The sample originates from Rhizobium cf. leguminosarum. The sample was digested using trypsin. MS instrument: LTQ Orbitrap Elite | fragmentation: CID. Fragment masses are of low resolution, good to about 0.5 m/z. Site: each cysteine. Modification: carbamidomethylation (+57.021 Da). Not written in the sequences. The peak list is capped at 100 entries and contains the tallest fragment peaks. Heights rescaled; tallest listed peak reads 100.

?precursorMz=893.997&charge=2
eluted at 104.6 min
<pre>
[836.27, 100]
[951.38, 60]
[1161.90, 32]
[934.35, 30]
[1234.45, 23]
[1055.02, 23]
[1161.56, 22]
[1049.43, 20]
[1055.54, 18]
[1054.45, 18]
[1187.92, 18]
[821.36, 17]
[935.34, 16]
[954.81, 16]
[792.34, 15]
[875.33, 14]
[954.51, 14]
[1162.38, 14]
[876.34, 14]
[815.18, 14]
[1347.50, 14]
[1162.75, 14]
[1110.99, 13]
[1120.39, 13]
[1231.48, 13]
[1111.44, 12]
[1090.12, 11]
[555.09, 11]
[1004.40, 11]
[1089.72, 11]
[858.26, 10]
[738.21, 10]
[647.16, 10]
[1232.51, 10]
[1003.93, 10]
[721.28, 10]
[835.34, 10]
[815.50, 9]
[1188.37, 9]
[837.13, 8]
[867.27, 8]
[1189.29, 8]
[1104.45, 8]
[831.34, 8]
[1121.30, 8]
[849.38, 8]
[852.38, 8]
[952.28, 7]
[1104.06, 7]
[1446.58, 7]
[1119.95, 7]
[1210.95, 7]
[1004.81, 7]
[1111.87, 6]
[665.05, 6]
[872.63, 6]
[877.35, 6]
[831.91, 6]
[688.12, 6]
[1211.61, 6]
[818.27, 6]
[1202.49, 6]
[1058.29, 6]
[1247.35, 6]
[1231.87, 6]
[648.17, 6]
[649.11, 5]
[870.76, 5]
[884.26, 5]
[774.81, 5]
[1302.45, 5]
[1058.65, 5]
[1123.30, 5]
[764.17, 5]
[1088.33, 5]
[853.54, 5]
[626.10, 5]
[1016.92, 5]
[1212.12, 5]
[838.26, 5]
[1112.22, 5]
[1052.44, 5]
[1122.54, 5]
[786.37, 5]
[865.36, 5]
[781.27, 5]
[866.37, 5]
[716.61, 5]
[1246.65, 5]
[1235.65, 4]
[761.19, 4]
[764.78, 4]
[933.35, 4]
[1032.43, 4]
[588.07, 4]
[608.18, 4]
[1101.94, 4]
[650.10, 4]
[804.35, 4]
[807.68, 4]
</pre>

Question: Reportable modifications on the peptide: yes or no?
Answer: Yes, as follows: oxidation on M15.

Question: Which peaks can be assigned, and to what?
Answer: 555.09 = y4 | 626.10 = y5 +A | 836.27 = y7 +PL | 935.34 = y8 +V | 1049.43 = y9 +N | 1120.39 = y10 +A | 1234.45 = y11 +N | 1347.50 = y12 +I | 1446.58 = y13 +V | 865.36 = y16++ +IAV | 738.21 = b8 | 852.38 = b9 +N | 951.38 = b10 +V | 1161.56 = b12 +PL | 608.18 = y5-H2O | 818.27 = y7-H2O | 1032.43 = y9-NH3 | 835.34 = b9-NH3 | 933.35 = b10-H2O | 934.35 = b10-NH3 | 721.28 = b8-NH3 or y6-H2O | 837.13 = y7 isotope | 853.54 = b9 isotope | 952.28 = b10 isotope | 1121.30 = y10 isotope

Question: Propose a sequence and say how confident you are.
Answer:
1. GIAVVINANVPLANM(ox)FK (0.99)